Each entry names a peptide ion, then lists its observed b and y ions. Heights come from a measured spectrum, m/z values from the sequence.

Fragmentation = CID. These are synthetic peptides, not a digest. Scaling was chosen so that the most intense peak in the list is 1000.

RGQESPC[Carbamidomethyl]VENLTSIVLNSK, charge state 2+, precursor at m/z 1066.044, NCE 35
- 342.188 | 20 = b3
- 348.188 | 90 = y3
- 461.272 | 280 = y4
- 471.231 | 190 = b4
- 522.232 | 50 = b9^2
- 558.263 | 220 = b5
- 560.340 | 320 = y5
- 579.254 | 70 = b10^2
- 609.340 | 30 = y11^2
- 635.796 | 530 = b11^2
- 658.875 | 20 = y12^2
- 673.424 | 70 = y6
- 686.320 | 110 = b12^2
- 729.836 | 50 = b13^2
- 760.456 | 240 = y7
- 786.378 | 80 = b14^2
- 787.416 | 70 = y14^2
- 815.346 | 130 = b7
- 835.912 | 190 = b15^2
- 861.504 | 220 = y8
- 892.454 | 90 = b16^2
- 895.454 | 20 = y16^2
- 914.415 | 360 = b8
- 949.475 | 60 = b17^2
- 959.483 | 90 = y17^2
- 974.588 | 150 = y9
- 987.994 | 40 = y18^2
- 992.991 | 200 = b18^2
- 1043.458 | 800 = b9
- 1088.631 | 200 = y10
- 1157.500 | 210 = b10
- 1217.674 | 210 = y11
- 1270.584 | 540 = b11
- 1316.742 | 90 = y12
- 1371.632 | 400 = b12
- 1458.664 | 220 = b13
- 1476.773 | 50 = y13
- 1571.748 | 970 = b14
- 1573.825 | 230 = y14
- 1660.857 | 230 = y15
- 1670.817 | 1000 = b15
- 1783.901 | 590 = b16
- 1897.944 | 240 = b17
- 1974.980 | 30 = y18
- 1984.976 | 30 = b18

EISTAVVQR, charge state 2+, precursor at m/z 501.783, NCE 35
- 175.119 | 70 = y1
- 243.134 | 100 = b2
- 286.679 | 70 = y5^2
- 303.178 | 380 = y2
- 330.166 | 20 = b3
- 337.203 | 20 = y6^2
- 380.719 | 100 = y7^2
- 402.246 | 1000 = y3
- 431.214 | 10 = b4
- 501.314 | 10 = y4
- 572.352 | 300 = y5
- 601.319 | 60 = b6
- 673.399 | 100 = y6
- 700.388 | 30 = b7
- 760.431 | 410 = y7
- 828.446 | 20 = b8

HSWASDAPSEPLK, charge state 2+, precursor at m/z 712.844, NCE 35
- 225.098 | 200 = b2
- 260.197 | 10 = y2
- 357.250 | 280 = y3
- 411.178 | 120 = b3
- 482.215 | 130 = b4
- 486.292 | 20 = y4
- 569.247 | 50 = b5
- 573.324 | 30 = y5
- 583.249 | 10 = b11^2
- 600.798 | 20 = y11^2
- 639.791 | 90 = b12^2
- 644.314 | 20 = y12^2
- 670.377 | 340 = y6
- 684.274 | 460 = b6
- 741.414 | 840 = y7
- 755.311 | 190 = b7
- 856.441 | 170 = y8
- 939.396 | 20 = b9
- 943.473 | 450 = y9
- 1014.510 | 620 = y10
- 1068.438 | 320 = b10
- 1200.589 | 1000 = y11
- 1278.575 | 100 = b12
- 1287.622 | 390 = y12

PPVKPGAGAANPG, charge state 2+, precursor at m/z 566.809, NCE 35
- 173.092 | 250 = y2
- 195.113 | 20 = b2
- 287.135 | 60 = y3
- 294.181 | 50 = b3
- 324.197 | 20 = b7^2
- 352.708 | 20 = b8^2
- 358.172 | 20 = y4
- 388.227 | 30 = b9^2
- 422.276 | 210 = b4
- 423.745 | 150 = b10^2
- 429.209 | 30 = y5
- 469.756 | 50 = y11^2
- 480.767 | 1000 = b11^2
- 486.231 | 70 = y6
- 518.283 | 430 = y12^2
- 519.329 | 160 = b5
- 529.293 | 650 = b12^2
- 557.268 | 790 = y7
- 576.350 | 20 = b6
- 647.388 | 70 = b7
- 704.409 | 70 = b8
- 711.342 | 190 = y9
- 775.446 | 100 = b9
- 839.437 | 50 = y10
- 846.483 | 210 = b10
- 938.505 | 20 = y11
- 960.526 | 1000 = b11
- 1035.558 | 50 = y12

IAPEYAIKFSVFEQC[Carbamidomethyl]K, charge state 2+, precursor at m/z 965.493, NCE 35
- 307.143 | 20 = y2
- 435.202 | 30 = y3
- 564.245 | 50 = y4
- 574.287 | 90 = b5
- 586.792 | 10 = y9^2
- 610.340 | 40 = b11^2
- 645.324 | 90 = b6
- 678.853 | 20 = y11^2
- 711.313 | 130 = y5
- 758.408 | 90 = b7
- 760.384 | 100 = y12^2
- 810.381 | 70 = y6
- 812.424 | 10 = b14^2
- 824.906 | 10 = y13^2
- 873.432 | 1000 = y14^2
- 886.503 | 30 = b8
- 892.440 | 50 = b15^2
- 897.413 | 220 = y7
- 908.951 | 110 = y15^2
- 1033.572 | 80 = b9
- 1044.482 | 340 = y8
- 1120.604 | 40 = b10
- 1172.577 | 270 = y9
- 1219.672 | 50 = b11
- 1285.661 | 130 = y10
- 1356.698 | 110 = y11
- 1366.741 | 40 = b12
- 1495.783 | 50 = b13
- 1519.761 | 60 = y12
- 1623.842 | 30 = b14
- 1745.857 | 30 = y14

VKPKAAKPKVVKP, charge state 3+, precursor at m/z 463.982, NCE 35
- 228.171 | 53 = b2
- 244.166 | 158 = y2
- 325.223 | 105 = b3
- 334.229 | 105 = y6^2
- 410.774 | 316 = b8^2
- 433.795 | 105 = y8^2
- 442.302 | 421 = y4
- 453.318 | 369 = b4
- 474.821 | 53 = b9^2
- 524.355 | 1000 = b5
- 533.361 | 632 = y10^2
- 570.397 | 263 = y5
- 573.890 | 579 = b11^2
- 581.887 | 737 = y11^2
- 595.393 | 263 = b6
- 637.937 | 263 = b12^2
- 645.935 | 632 = y12^2
- 667.450 | 105 = y6
- 795.545 | 53 = y7

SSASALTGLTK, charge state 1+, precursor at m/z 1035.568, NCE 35
- 333.140 | 30 = b4
- 361.245 | 70 = y3
- 404.178 | 50 = b5
- 418.266 | 630 = y4
- 517.262 | 120 = b6
- 519.314 | 1000 = y5
- 618.309 | 110 = b7
- 632.398 | 550 = y6
- 675.331 | 310 = b8
- 703.435 | 320 = y7
- 788.415 | 400 = b9
- 790.467 | 380 = y8
- 861.504 | 330 = y9
- 889.463 | 270 = b10
- 948.536 | 50 = y10

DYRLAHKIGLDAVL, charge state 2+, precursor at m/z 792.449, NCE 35
- 435.199 | 30 = b3
- 442.741 | 10 = b7^2
- 499.283 | 20 = b8^2
- 527.793 | 40 = b9^2
- 548.283 | 30 = b4
- 575.353 | 20 = y11^2
- 584.335 | 140 = b10^2
- 587.340 | 20 = y6
- 619.320 | 140 = b5
- 641.849 | 300 = b11^2
- 653.404 | 20 = y12^2
- 677.367 | 140 = b12^2
- 700.424 | 30 = y7
- 726.902 | 1000 = b13^2
- 734.935 | 680 = y13^2
- 756.379 | 190 = b6
- 828.519 | 60 = y8
- 884.474 | 130 = b7
- 965.578 | 40 = y9
- 997.558 | 130 = b8
- 1036.615 | 10 = y10
- 1054.579 | 20 = b9
- 1149.699 | 10 = y11
- 1167.663 | 20 = b10
- 1282.690 | 10 = b11

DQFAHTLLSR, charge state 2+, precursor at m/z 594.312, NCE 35
- 175.119 | 43 = y1
- 244.093 | 394 = b2
- 262.151 | 128 = y2
- 295.187 | 53 = y5^2
- 300.132 | 43 = b5^2
- 363.716 | 223 = y6^2
- 375.235 | 192 = y3
- 391.161 | 351 = b3
- 399.235 | 106 = y7^2
- 407.198 | 21 = b7^2
- 462.198 | 117 = b4
- 463.740 | 319 = b8^2
- 472.769 | 532 = y8^2
- 488.319 | 298 = y4
- 507.256 | 64 = b9^2
- 536.799 | 415 = y9^2
- 589.367 | 213 = y5
- 599.257 | 32 = b5
- 700.305 | 128 = b6
- 726.426 | 1000 = y6
- 797.463 | 734 = y7
- 813.389 | 85 = b7
- 926.473 | 202 = b8
- 944.531 | 500 = y8
- 1013.505 | 74 = b9

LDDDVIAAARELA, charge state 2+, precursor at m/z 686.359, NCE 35
- 203.139 | 20 = y2
- 229.118 | 10 = b2
- 332.182 | 20 = y3
- 344.145 | 20 = b3
- 457.277 | 20 = y9^2
- 459.172 | 60 = b4
- 488.283 | 260 = y4
- 514.790 | 50 = y10^2
- 520.772 | 50 = b10^2
- 558.241 | 240 = b5
- 559.320 | 420 = y5
- 572.304 | 40 = y11^2
- 585.293 | 520 = b11^2
- 630.357 | 600 = y6
- 641.836 | 1000 = b12^2
- 671.325 | 160 = b6
- 701.394 | 550 = y7
- 742.362 | 140 = b7
- 813.399 | 200 = b8
- 814.478 | 520 = y8
- 884.436 | 170 = b9
- 913.547 | 40 = y9
- 1028.573 | 20 = y10
- 1040.537 | 170 = b10
- 1143.600 | 30 = y11
- 1169.580 | 440 = b11

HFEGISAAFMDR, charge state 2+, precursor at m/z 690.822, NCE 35
- 285.135 | 420 = b2
- 414.177 | 70 = b3
- 421.186 | 40 = y3
- 471.199 | 30 = b4
- 568.255 | 80 = y4
- 584.283 | 210 = b5
- 622.292 | 50 = y11^2
- 639.292 | 100 = y5
- 671.315 | 50 = b6
- 710.329 | 110 = y6
- 742.352 | 50 = b7
- 797.361 | 460 = y7
- 813.389 | 60 = b8
- 910.445 | 60 = y8
- 960.457 | 40 = b9
- 967.467 | 490 = y9
- 1091.498 | 30 = b10
- 1096.509 | 1000 = y10
- 1206.525 | 110 = b11
- 1243.578 | 290 = y11

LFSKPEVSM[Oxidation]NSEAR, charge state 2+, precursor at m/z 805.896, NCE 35
- 246.156 | 40 = y2
- 261.160 | 20 = b2
- 348.192 | 40 = b3
- 375.199 | 30 = y3
- 476.287 | 50 = b4
- 519.730 | 10 = y9^2
- 568.256 | 70 = y10^2
- 573.340 | 20 = b5
- 575.284 | 20 = b10^2
- 576.274 | 20 = y5
- 632.304 | 40 = y11^2
- 675.820 | 160 = y12^2
- 683.321 | 10 = b12^2
- 702.382 | 20 = b6
- 723.309 | 30 = y6
- 749.354 | 50 = y13^2
- 888.483 | 20 = b8
- 909.409 | 60 = y8
- 1038.452 | 30 = y9
- 1135.505 | 1000 = y10
- 1350.632 | 20 = y12
- 1365.635 | 30 = b12
- 1436.673 | 10 = b13